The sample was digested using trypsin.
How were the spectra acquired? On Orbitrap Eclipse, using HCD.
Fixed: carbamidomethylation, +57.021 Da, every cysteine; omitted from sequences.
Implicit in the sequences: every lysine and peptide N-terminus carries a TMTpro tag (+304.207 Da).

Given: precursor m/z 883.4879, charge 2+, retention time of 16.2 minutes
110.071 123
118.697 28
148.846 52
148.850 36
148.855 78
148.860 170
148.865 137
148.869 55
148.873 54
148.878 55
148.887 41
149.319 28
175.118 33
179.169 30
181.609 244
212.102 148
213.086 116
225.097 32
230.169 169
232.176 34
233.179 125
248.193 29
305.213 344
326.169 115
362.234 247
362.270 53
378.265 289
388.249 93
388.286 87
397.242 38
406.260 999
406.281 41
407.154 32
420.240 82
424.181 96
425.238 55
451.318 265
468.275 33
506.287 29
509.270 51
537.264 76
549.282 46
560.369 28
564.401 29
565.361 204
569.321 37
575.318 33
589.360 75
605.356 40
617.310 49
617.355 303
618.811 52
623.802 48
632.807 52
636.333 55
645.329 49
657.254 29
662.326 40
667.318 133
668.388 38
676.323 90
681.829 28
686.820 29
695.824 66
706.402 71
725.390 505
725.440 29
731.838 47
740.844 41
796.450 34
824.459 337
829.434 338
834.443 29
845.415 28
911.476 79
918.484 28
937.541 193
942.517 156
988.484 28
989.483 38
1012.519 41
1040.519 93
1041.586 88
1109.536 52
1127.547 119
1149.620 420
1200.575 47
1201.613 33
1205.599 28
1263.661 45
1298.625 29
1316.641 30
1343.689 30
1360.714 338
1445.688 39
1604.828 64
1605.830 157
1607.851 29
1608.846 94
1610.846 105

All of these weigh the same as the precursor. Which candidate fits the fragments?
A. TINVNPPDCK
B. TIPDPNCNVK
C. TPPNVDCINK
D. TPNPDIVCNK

D, sequence TPNPDIVCNK.

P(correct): 0.99
Interpreted peaks: {"451.318": "y1", "565.361": "y2", "725.390": "y3", "824.459": "y4", "937.541": "y5", "1149.620": "y7", "575.318": "y7++", "1263.661": "y8", "1360.714": "y9", "406.260": "b1", "617.355": "b3", "829.434": "b5", "942.517": "b6", "1041.586": "b7", "1201.613": "b8", "1343.689": "y9-NH3", "1298.625": "b9-NH3", "378.265": "a1", "589.360": "a3", "212.102": "int. PN", "213.086": "int. PD", "326.169": "int. PDI", "424.181": "int. PNPD", "425.238": "int. PDIV", "537.264": "int. PNPDI", "636.333": "int. PNPDIV", "305.213": "whole tag"}